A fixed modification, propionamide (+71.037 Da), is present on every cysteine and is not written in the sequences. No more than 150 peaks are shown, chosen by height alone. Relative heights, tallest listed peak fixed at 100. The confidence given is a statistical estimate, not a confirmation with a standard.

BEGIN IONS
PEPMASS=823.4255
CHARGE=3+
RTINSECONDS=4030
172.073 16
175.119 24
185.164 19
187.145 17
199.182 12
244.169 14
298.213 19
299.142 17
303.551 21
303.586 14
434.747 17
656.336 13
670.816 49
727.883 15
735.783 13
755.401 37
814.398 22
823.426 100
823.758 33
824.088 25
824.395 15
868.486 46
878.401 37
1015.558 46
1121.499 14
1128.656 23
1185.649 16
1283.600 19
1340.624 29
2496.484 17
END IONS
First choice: RLAAEDVIFIGPDTHAIQAMGDK - probable, 90%
Molecular formula: C108H174N30O34S
Calculated mass: 2467.2529 Da
Matched intensity: 57%
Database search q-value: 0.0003
Protein: Propionyl-CoA carboxylase alpha chain, mitochondrial (PCCA, A0A3Q1LYL5)
Organism: Bos taurus
Precursor neutral mass: 2467.255 Da
Order not fixed by the main ion series: R1-D6, P12-K23
Identified fragments: 823.426 -> precursor+++, 670.816 -> y13++, 1015.558 -> b9, 868.486 -> b8, 755.401 -> b7, 823.758 -> precursor+++ isotope, 1340.624 -> y13, 824.088 -> precursor+++ 2nd isotope, 1283.600 -> y12, 434.747 -> b8++, 1185.649 -> b11, 656.336 -> b6

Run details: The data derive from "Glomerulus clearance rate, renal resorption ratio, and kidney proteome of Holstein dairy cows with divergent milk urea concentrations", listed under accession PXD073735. Sample species: Bos taurus. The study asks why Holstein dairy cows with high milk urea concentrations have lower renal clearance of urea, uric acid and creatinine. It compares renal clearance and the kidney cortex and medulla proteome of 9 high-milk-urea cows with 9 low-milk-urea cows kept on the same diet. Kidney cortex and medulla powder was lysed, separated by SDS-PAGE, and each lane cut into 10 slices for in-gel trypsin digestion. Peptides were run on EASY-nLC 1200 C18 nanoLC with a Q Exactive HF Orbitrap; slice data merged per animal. The sample: strain: German Holstein; material: kidney cortex and medulla; medium: total mixed ration, 15% crude protein. Protein cleavage by trypsin. Spectra from Q Exactive HF.